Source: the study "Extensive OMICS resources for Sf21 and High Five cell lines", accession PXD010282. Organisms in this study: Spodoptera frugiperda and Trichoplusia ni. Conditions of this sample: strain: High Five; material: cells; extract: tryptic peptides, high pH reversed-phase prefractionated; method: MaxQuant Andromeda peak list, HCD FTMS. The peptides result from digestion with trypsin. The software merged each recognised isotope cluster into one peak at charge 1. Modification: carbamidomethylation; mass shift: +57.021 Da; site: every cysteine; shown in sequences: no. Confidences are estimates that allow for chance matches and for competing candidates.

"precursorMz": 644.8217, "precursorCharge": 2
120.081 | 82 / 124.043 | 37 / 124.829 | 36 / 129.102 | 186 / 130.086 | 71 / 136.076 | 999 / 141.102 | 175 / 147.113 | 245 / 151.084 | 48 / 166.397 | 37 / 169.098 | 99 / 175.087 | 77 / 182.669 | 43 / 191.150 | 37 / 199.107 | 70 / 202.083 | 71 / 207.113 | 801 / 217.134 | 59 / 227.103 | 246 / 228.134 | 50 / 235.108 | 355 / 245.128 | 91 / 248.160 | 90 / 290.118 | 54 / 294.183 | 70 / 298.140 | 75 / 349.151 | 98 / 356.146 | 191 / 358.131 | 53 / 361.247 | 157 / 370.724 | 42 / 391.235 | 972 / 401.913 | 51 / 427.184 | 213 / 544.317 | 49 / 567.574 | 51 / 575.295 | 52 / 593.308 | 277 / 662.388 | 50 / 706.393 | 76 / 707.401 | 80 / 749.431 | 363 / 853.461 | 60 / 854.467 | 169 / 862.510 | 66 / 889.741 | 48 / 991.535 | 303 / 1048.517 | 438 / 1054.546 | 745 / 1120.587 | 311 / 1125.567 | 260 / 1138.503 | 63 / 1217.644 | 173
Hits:
1) YASNFLW[+15.9949]PFK - 0.90
Modified residues: oxidation on W7
Share of listed intensity explained: 58%
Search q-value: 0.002
Precursor neutral mass: 1287.629 Da
Ion assignments: 120.081: imm. F, 129.102: y1-H2O, 130.086: y1-NH3, 136.076: imm. Y, 147.113: y1, 202.083: internal SN, 207.113: a2, 217.134: internal PF-CO, 235.108: b2, 245.128: internal PF, 294.183: y2, 349.151: internal SNF, 391.235: y3, 575.295: y4-H2O, 593.308: y4, 706.393: y5, 853.461: y6, 1054.546: y8, 1125.567: y9